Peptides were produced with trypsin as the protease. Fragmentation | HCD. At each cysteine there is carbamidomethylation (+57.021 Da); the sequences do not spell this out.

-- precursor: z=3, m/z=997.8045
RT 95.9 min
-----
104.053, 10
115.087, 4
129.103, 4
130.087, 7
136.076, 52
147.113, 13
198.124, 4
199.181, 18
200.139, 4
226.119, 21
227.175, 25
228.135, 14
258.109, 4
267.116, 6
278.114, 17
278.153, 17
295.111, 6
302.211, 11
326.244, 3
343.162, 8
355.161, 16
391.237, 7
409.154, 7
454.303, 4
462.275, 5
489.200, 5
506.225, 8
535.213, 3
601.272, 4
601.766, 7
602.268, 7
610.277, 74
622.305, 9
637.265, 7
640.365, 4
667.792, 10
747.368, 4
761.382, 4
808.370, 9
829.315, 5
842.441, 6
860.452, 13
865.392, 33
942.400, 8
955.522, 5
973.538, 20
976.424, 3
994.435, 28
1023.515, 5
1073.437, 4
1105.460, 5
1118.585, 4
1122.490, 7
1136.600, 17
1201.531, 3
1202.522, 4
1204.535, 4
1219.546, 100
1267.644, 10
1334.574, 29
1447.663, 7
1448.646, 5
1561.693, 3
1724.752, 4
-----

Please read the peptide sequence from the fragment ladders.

A neutral mass of 2990.392 Da follows from the precursor at m/z 997.8045 with charge 3+.

y series, reading in from the C-terminus, initial value water plus a proton (19.018):
y1 147.113: +128.095 = K
y2 278.153: +131.040 = M
y3 391.237: +113.084 = L/I
y4 462.275: +71.038 = A
y5 622.305: +160.030 = C(+57.02)
y ion 808.370: +186.065 = tentatively W, or A + D, or E + G, order unknown
y ion 865.392: +57.022 = G
y ion 994.435: +129.043 = E
y ion 1122.490: +128.055 = Q
y ion 1219.546: +97.056 = P
y ion 1334.574: +115.028 = D
y ion 1447.663: +113.089 = L/I
y ion 1561.693: +114.030 = N
y ion 1724.752: +163.059 = Y
Delta mass, final y ion to intact peptide (MH+): 1266.65 = a stretch of undetermined residues

From the N-terminus, the b series, with one proton (1.007) as its origin:
b2 227.175: +226.168 = a mass that would fit L/I + L/I
b3 326.244: +99.069 = V
b ion 454.303: +128.059 = tentatively Q, or A + G, order unknown
b ion 640.365: +186.062 = tentatively W, or A + D, or E + G, order unknown
b ion 860.452: +220.087 = tentatively G + Y, order unknown
b ion 973.538: +113.086 = L/I
b ion 1136.600: +163.062 = Y
b ion 1267.644: +131.044 = M

The steps fix <226.168>V<128.059><186.062><220.087>LYMYNLDPQEG<186.065>CALMK, where a mass stands for residues that they leave open. Read L as L or I.

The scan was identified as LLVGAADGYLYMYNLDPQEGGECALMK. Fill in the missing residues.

Gap 226.168 -> LL (226.168)
Gap 128.059 -> GA (128.059)
Gap 186.062 -> AD (186.064)
Gap 220.087 -> GY (220.085)
Gap 186.065 -> GE (186.064)
Total: 2990.386 Da calculated, 2990.392 Da from the precursor.

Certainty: confident, 99%
Peak labels: 1219.546 -> y11, 610.277 -> y11^2, 136.076 -> imm. Y, 865.392 -> y8, 1334.574 -> y12, 994.435 -> y9, 227.175 -> b2, 226.119 -> int(PQ), 973.538 -> b10, 199.181 -> a2, 1136.600 -> b11, 278.153 -> y2, 278.114 -> int(YN), 355.161 -> int(PQE), 228.135 -> int(NL), 147.113 -> y1, 860.452 -> b9, 1267.644 -> b12, 104.053 -> imm. M, 667.792 -> y12^2, 622.305 -> y5, 808.370 -> y7, 506.225 -> int(YNLD), 343.162 -> int(NLD), 130.087 -> y1-NH3, 1122.490 -> y10, 602.268 -> y11-NH3^2 13C, 601.766 -> y11-NH3^2, 1447.663 -> y13, 409.154 -> int(MYN), 391.237 -> y3, 267.116 -> int(YM-CO), 295.111 -> int(YM), 842.441 -> b9-H2O, 1105.460 -> y10-NH3, 462.275 -> y4, 955.522 -> b10-H2O, 454.303 -> b5, 640.365 -> b7, 198.124 -> int(PQ-CO), 258.109 -> int(QE), 129.103 -> y1-H2O, 200.139 -> int(NL-CO), 1202.522 -> y11-NH3, 1724.752 -> y15, 1118.585 -> b11-H2O, 601.272 -> y11-H2O^2, 326.244 -> b3, 976.424 -> y9-H2O, 1561.693 -> y14, 1201.531 -> y11-H2O